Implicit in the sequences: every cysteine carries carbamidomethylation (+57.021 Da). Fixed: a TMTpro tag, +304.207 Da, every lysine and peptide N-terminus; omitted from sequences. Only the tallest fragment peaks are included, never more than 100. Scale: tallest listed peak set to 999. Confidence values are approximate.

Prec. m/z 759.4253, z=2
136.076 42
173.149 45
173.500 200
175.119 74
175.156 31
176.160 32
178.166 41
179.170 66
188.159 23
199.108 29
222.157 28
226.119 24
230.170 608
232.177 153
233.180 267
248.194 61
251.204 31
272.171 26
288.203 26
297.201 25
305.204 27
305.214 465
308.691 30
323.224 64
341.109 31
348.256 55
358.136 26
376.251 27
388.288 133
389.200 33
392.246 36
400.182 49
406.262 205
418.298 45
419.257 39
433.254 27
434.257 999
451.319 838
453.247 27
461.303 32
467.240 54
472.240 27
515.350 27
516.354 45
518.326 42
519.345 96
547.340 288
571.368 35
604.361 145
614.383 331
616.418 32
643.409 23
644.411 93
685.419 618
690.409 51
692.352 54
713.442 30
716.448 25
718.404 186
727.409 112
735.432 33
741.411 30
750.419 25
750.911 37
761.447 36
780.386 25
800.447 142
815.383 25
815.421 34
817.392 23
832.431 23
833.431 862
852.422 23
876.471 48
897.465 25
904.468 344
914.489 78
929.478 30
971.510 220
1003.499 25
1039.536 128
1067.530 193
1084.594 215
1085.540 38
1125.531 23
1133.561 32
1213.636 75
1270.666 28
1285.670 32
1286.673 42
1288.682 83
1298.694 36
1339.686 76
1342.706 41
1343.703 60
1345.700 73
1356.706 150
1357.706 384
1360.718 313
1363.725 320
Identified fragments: 451.319 = y1 | 614.383 = y2 | 685.419 = y3 | 800.447 = y4 | 914.489 = y5 | 971.510 = y6 | 1084.594 = y7 | 434.257 = b1 | 547.340 = b2 | 604.361 = b3 | 718.404 = b4 | 833.431 = b5 | 904.468 = b6 | 1067.530 = b7 | 897.465 = y5-NH3 | 815.421 = b5-H2O | 406.262 = a1 | 519.345 = a2 | 690.409 = a4 | 876.471 = a6 | 1039.536 = a7 | 750.419 = precursor-H2O++ | 750.911 = precursor-NH3++ | 358.136 = int(GNDA) | 400.182 = int(LGND) | 136.076 = immonium Y | 305.214 = cleaved tag
Leading candidate: ELGNDAYK
Match probability: 0.99
Modifications: only the fixed ones
Monoisotopic mass: 1516.8383 Da
Matched intensity: 57%
Backbone bonds with an ion: 7 of 7
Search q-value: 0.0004
Protein: Stress-induced-phosphoprotein 1 (Stip1, O35814)
Residues: 230-237
Protein's organism: Rattus norvegicus
Precursor neutral mass: 1516.836 Da
Residues the ladder does not order: none

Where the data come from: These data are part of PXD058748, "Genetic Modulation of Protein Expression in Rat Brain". The sample material stems from Rattus norvegicus. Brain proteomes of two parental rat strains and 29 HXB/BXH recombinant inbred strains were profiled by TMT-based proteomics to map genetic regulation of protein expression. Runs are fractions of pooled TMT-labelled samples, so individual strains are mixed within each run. The proteins were cleaved with trypsin. Tandem mass spectra were obtained on Orbitrap Fusion by means of HCD fragmentation.